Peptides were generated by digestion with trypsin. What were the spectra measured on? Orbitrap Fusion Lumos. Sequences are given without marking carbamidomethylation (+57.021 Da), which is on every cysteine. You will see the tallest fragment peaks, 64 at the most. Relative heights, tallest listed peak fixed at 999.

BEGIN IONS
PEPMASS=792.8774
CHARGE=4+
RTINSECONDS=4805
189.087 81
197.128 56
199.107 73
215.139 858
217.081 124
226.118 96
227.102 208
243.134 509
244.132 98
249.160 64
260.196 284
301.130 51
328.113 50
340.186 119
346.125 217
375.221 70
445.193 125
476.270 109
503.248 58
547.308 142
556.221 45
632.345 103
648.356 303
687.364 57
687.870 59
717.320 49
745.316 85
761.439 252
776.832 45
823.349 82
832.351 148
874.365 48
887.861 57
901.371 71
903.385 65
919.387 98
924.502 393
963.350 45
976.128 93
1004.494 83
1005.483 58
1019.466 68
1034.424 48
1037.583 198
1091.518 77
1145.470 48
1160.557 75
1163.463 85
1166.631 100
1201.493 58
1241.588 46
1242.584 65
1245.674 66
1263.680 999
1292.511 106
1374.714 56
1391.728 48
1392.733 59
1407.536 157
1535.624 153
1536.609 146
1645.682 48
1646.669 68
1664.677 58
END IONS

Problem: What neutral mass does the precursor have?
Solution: 3167.480 Da, obtained as 4 × (m/z − 1.00728).

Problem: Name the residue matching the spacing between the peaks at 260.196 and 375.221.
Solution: It works out to 115.025, which fits aspartate (D) (residue mass 115.027).

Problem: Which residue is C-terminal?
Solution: Lysine, written K.

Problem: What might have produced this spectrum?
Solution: IESEEVYHGTMEEDKQPEIYLTATDLK
Estimated confidence: almost certain, 99%

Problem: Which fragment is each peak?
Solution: 189.087 -> int(ES-CO), 199.107 -> int(PE-CO), 215.139 -> a_2, 217.081 -> int(ES), 226.118 -> int(QP), 227.102 -> int(PE), 243.134 -> b_2, 260.196 -> y_2, 301.130 -> int(YH), 328.113 -> int(ESE-H2O), 340.186 -> int(PEI), 346.125 -> int(ESE), 375.221 -> y_3, 445.193 -> int(SEEV), 476.270 -> y_4, 503.248 -> int(PEIY), 547.308 -> y_5, 632.345 -> y_11^2+, 648.356 -> y_6, 687.364 -> y_12-H2O^2+, 687.870 -> y_12-H2O^2+ isotope, 761.439 -> y_7, 924.502 -> y_8, 976.128 -> y_25^3+, 1037.583 -> y_9, 1166.631 -> y_10, 1241.588 -> y_21^2+, 1245.674 -> y_11-H2O, 1263.680 -> y_11, 1374.714 -> y_12-NH3, 1391.728 -> y_12, 1392.733 -> y_12 isotope